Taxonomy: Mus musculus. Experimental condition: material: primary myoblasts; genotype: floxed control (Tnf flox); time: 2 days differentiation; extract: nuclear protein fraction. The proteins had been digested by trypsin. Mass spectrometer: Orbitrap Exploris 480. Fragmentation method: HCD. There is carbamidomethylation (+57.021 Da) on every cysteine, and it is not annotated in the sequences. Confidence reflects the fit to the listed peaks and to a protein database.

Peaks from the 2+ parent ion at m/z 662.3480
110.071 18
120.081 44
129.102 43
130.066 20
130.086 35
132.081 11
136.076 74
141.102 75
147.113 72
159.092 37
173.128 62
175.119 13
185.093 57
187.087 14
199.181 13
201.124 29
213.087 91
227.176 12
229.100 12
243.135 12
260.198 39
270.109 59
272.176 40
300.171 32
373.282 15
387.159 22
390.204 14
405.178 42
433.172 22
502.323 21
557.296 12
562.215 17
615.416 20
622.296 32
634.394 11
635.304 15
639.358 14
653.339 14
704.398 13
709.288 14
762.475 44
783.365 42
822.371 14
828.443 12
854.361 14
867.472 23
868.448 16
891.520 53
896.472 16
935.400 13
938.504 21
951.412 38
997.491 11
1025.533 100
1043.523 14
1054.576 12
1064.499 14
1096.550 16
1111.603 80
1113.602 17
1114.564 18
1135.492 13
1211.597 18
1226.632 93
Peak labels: 147.113 [y1 +K], 260.198 [y2 +L], 373.282 [y3 +I], 502.323 [y4 +E], 615.416 [y5 +L], 762.475 [y6 +F], 891.520 [y7 +E], 1054.576 [y8 +Y], 1111.603 [y9 +G], 1226.632 [y10 +D], 213.087 [b2 +PD], 270.109 [b3 +G], 433.172 [b4 +Y], 562.215 [b5 +E], 709.288 [b6 +F], 822.371 [b7 +L], 951.412 [b8 +E], 1064.499 [b9 +I], 129.102 [y1-H2O], 130.086 [y1-NH3], 185.093 [a2], 405.178 [a4], 653.339 [parent-H2O++], 199.181 [internal IL-CO], 227.176 [internal IL], 243.135 [internal LE], 390.204 [internal EFL], 120.081 [immonium F], 136.076 [immonium Y]
Top candidate: PDGYEFLEILK
Posterior probability: 99%
Modifications: none
Formula: C63H94N12O19
Precursor mass error: +4.2 ppm
Explained intensity: 56%
Backbone bonds with an ion: 10 of 10
Protein match: Calsequestrin-2 (Casq2, O09161)
Neutral mass: 1322.681 Da
Termini: one end was not made by the enzyme
Stretches of unproven order: none